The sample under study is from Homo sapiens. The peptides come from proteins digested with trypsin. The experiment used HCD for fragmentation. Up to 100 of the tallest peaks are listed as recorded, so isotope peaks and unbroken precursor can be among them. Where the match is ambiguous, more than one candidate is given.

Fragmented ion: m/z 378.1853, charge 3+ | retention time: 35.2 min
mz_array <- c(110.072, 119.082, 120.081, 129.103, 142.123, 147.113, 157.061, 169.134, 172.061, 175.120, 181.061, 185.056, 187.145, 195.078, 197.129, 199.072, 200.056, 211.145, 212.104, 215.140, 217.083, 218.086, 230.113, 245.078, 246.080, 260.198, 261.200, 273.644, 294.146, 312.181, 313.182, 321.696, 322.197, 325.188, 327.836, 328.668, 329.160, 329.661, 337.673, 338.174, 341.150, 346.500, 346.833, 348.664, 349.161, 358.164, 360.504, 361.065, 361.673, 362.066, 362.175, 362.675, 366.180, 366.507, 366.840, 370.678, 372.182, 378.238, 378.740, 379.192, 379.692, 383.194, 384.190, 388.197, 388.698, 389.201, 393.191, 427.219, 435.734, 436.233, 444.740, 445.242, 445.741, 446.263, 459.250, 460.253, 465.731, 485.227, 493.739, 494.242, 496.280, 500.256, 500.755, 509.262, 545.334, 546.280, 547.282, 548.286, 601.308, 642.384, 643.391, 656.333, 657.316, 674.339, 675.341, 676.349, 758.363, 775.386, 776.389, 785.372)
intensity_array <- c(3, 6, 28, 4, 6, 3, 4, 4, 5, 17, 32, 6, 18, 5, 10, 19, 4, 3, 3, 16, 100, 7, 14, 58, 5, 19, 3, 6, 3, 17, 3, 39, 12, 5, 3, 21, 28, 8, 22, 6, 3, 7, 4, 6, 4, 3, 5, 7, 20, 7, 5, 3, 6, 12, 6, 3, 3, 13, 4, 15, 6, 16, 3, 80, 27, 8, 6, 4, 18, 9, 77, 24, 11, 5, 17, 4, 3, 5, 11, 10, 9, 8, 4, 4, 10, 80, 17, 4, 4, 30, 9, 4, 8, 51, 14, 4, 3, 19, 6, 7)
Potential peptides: {"DELTQSFHR": 0.99}
Formula: C48H73N15O17
Error: +2.8 ppm
Share of listed intensity explained: 67%
Protein: GRB2-associated and regulator of MAPK protein 1 (GAREM1, Q9H706)
Protein positions: 377-385
Taxon: Homo sapiens
Order not shown by the fragments: none
Matched peaks: immonium H (110.07); immonium F (120.08); y1+ (175.12); int. LT-CO (187.15); int. LT-H2O (197.13); int. TQ-H2O (212.10); int. LT (215.14); a2+ (217.08); a2+ 13C (218.09); int. TQ (230.11); b2+ (245.08); b2+ 13C (246.08); y4++ (273.64); y2+ (312.18); y2+ 13C (313.18); y5-H2O++ (328.67); y5-NH3++ (329.16); y5-NH3++ 13C (329.66); y5++ (337.67); y5++ 13C (338.17); b3+ (358.16); precursor-H2O+++ (372.18); y6++ (388.20); y6++ 13C (388.70); y6++ 13C2 (389.20); y7-H2O++ (435.73); y7-H2O++ 13C (436.23); y7++ (444.74); y7++ 13C (445.24); y7++ 13C2 (445.74); y3+ (459.25); y3+ 13C (460.25); y8-H2O++ (500.26); y8-H2O++ 13C (500.76); y8++ (509.26); y4+ (546.28); y4+ 13C (547.28); y4+ 13C2 (548.29); y5-H2O+ (656.33); y5-NH3+ (657.32); y5+ (674.34); y5+ 13C (675.34); y5+ 13C2 (676.35); y6-NH3+ (758.36); y6+ (775.39); y6+ 13C (776.39)
Further peaks fit a co-eluting peptide: LPVADIK (2+), giving y1+ (147.11); b2+ (211.15); y2+ (260.20); y4+ (446.26); b5+ (496.28); y5+ (545.33); y6+ (642.38)